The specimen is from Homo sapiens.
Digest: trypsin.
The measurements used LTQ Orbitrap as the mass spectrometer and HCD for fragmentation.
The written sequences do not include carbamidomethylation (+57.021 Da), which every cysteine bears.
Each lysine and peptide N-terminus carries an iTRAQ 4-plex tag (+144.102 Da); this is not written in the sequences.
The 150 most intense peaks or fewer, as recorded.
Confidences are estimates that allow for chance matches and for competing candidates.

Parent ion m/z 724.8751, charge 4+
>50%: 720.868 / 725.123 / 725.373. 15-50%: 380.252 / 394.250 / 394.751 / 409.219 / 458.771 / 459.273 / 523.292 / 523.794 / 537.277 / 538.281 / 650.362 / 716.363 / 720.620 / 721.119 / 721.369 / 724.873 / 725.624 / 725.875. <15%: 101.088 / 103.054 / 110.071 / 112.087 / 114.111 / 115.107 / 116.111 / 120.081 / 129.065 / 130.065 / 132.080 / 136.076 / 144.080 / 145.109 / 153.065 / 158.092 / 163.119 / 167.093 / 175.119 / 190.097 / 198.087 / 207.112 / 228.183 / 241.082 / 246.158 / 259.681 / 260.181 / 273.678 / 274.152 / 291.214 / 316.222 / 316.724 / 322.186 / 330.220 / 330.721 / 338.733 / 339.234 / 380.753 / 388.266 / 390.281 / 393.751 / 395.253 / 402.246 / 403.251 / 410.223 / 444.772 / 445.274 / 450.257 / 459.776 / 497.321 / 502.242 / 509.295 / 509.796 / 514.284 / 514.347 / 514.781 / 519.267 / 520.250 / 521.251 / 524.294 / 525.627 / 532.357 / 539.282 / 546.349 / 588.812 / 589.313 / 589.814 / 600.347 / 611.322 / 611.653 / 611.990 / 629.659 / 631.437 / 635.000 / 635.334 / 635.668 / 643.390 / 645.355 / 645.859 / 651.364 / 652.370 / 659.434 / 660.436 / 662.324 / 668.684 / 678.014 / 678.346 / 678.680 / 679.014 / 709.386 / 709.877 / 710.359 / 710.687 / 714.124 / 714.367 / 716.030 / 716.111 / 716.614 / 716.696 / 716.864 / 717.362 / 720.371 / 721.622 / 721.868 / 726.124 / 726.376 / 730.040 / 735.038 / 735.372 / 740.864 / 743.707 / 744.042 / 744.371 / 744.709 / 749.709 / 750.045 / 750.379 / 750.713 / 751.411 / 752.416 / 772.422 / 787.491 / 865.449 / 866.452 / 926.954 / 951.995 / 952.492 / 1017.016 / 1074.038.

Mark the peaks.
- 112.087: imm(R-NH3)
- 114.111: reporter
- 115.107: reporter
- 116.111: reporter
- 120.081: imm(F)
- 145.109: tag ion
- 158.092: y1-NH3+
- 175.119: y1+
- 246.158: a1+
- 273.678: b2++
- 274.152: b1+
- 322.186: y2+
- 330.220: b3++
- 330.721: b3++ isotope
- 394.250: b4++
- 394.751: b4++ isotope
- 395.253: b4++ 2nd isotope
- 409.219: y3+
- 410.223: y3+ isotope
- 450.257: b5-NH3++
- 458.771: b5++
- 459.273: b5++ isotope
- 459.776: b5++ 2nd isotope
- 514.284: b6-H2O++
- 514.347: internal KLQ
- 514.781: b6-NH3++
- 519.267: y4-H2O+
- 520.250: y4-NH3+
- 521.251: y4-NH3+ isotope
- 523.292: b6++
- 523.794: b6++ isotope
- 524.294: b6++ 2nd isotope
- 537.277: y4+
- 538.281: y4+ isotope
- 539.282: y4+ 2nd isotope
- 546.349: b2+
- 588.812: b7++
- 589.313: b7++ isotope
- 589.814: b7++ 2nd isotope
- 611.322: b12+++
- 611.653: b12+++ isotope
- 611.990: b12+++ 2nd isotope
- 631.437: a3+
- 635.000: b13+++
- 635.334: b13+++ isotope
- 635.668: b13+++ 2nd isotope
- 643.390: internal KLQE
- 645.355: b8++
- 645.859: b8++ isotope
- 650.362: y5+
- 651.364: y5+ isotope
- 652.370: y5+ 2nd isotope
- 659.434: b3+
- 660.436: b3+ isotope
- 678.014: b14+++
- 678.346: b14+++ isotope
- 678.680: b14+++ 2nd isotope
- 679.014: b14+++ 3rd isotope
- 709.386: b9++
- 716.030: b15+++
- 720.371: p-H2O++++
- 720.620: p-NH3++++
- 720.868: p-NH3++++ isotope
- 721.119: p-NH3++++ 2nd isotope
- 721.369: p-NH3++++ 3rd isotope
- 724.873: p++++
- 749.709: b16+++
- 750.045: b16+++ isotope
- 750.379: b16+++ 2nd isotope
- 750.713: b16+++ 3rd isotope
- 751.411: y6+
- 752.416: y6+ isotope
- 787.491: b4+
- 865.449: y7+
- 866.452: y7+ isotope
- 951.995: b13++
- 952.492: b13++ isotope

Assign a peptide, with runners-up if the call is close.
EKLQEEMLQREEAENTLQSFR 99%